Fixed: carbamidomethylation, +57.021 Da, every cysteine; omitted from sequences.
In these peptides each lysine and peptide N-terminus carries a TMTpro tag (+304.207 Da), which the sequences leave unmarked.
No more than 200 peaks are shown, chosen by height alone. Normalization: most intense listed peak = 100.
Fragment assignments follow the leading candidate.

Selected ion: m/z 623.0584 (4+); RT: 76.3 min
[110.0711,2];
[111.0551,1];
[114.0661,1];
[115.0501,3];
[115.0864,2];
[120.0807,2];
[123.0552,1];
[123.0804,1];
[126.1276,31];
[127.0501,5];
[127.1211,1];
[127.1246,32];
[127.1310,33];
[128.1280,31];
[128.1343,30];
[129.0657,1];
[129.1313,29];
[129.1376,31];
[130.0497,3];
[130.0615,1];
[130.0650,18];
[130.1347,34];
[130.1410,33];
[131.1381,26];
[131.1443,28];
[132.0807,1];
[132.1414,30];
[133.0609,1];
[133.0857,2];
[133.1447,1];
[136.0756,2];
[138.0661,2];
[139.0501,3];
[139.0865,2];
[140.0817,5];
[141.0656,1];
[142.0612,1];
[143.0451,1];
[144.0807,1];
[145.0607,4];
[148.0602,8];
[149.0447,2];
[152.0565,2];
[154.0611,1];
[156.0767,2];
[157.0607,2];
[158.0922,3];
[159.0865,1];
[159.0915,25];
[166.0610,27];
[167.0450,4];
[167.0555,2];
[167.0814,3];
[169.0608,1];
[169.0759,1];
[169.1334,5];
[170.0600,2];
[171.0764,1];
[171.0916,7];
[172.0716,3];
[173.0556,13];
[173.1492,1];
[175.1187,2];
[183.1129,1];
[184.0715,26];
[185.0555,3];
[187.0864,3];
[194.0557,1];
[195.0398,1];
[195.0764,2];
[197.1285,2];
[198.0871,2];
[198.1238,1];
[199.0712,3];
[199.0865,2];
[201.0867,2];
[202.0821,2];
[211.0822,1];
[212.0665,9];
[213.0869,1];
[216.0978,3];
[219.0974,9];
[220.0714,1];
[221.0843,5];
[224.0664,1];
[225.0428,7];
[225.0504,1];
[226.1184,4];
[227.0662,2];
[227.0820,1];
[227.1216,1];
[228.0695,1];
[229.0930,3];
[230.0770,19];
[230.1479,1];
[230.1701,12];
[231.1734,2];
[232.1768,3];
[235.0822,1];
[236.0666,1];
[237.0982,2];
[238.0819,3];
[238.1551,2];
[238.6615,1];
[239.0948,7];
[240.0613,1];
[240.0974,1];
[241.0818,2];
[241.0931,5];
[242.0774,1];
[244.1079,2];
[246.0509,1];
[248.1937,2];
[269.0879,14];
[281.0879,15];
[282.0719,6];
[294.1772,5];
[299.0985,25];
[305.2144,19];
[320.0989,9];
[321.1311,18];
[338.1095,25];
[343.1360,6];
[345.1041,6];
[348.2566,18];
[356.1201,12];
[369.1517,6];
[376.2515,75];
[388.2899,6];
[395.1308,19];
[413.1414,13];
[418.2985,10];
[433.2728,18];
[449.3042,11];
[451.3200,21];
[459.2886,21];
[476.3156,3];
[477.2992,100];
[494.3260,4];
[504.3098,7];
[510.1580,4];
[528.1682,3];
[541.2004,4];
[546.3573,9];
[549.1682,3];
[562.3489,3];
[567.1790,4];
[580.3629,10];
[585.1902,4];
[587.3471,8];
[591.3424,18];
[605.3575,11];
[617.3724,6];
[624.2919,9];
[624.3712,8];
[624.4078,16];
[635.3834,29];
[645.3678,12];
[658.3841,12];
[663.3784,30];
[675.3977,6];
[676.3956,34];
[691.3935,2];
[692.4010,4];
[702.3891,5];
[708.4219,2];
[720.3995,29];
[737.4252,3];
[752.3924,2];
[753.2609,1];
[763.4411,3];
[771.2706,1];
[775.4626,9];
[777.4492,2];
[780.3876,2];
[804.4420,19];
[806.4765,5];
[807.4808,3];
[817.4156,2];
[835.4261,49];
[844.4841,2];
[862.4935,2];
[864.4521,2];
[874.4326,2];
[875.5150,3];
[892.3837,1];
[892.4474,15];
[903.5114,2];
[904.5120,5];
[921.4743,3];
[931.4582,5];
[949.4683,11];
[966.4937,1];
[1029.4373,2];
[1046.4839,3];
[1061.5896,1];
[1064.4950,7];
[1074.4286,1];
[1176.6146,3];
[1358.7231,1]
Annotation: y1+ +K = 451.3200, y2+ +E = 580.3629, y3+ +Q = 708.4219, b1+ +L = 418.2985, b2+ +Q = 546.3573, b3+ +E = 675.3977, b4+ +E = 804.4420, b5+ +V = 903.5114, y2-H2O+ = 562.3489, y3-NH3+ = 691.3935, a5+ = 875.5150, tag ion = 305.2144, reporter ion = 126.1276, reporter ion = 127.1211, reporter ion = 127.1246, reporter ion = 127.1310, reporter ion = 128.1280, reporter ion = 128.1343, reporter ion = 129.1313, reporter ion = 129.1376, reporter ion = 130.1347, reporter ion = 130.1410, reporter ion = 131.1381, reporter ion = 131.1443, reporter ion = 132.1414, reporter ion = 133.1447
Best hit: LQEEVPS(+79.97)EEQMPQEK
Estimated confidence: 90%
Mods: phosphorylation on S7; Formula: C91[13C]14H172N21[15N]4O39PS; Theoretical neutral mass: 2488.2054 Da; Mass error: -0.4 ppm; Share of listed intensity explained: 28%; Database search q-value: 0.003; Protein's organism: Mus musculus

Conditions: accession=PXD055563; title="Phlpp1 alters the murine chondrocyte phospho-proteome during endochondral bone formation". The sample was taken from Mus musculus. Sample details: material: chondrocytes; extract: phosphopeptide enriched (Fe-NTA); fraction: 09. Protein cleavage by trypsin. Spectra from Orbitrap Fusion Lumos.